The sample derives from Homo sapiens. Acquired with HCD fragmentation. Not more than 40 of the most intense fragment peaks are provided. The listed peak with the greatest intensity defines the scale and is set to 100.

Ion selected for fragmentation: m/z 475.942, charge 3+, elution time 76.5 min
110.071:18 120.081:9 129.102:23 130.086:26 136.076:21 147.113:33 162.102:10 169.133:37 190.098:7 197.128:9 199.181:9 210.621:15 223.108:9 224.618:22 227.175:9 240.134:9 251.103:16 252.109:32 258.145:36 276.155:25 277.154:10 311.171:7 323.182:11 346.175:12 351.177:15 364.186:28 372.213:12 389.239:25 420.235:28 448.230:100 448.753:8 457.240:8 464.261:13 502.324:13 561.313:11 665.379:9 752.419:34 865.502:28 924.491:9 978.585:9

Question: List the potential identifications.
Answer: PVGGHILSYLLEK
Confidence: very strong

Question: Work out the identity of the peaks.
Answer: 147.113 is y1 +K, 276.155 is y2 +E, 389.239 is y3 +L, 502.324 is y4 +L, 752.419 is y6 +SY, 865.502 is y7 +L, 978.585 is y8 +I, 197.128 is b2 +PV, 311.171 is b4 +GG, 448.230 is b5 +H, 224.618 is b5^2+, 561.313 is b6 +I, 924.491 is b9 +LSY, 129.102 is y1-H2O, 130.086 is y1-NH3, 258.145 is y2-H2O, 372.213 is y3-NH3, 169.133 is a2, 420.235 is a5, 199.181 is IL-CO internal, 223.108 is SY-CO internal, 227.175 is IL internal, 251.103 is SY internal, 252.109 is GGH internal, 277.154 is YL internal, 346.175 is LSY-H2O internal, 351.177 is VGGH internal, 364.186 is LSY internal, 110.071 is immonium H, 136.076 is immonium Y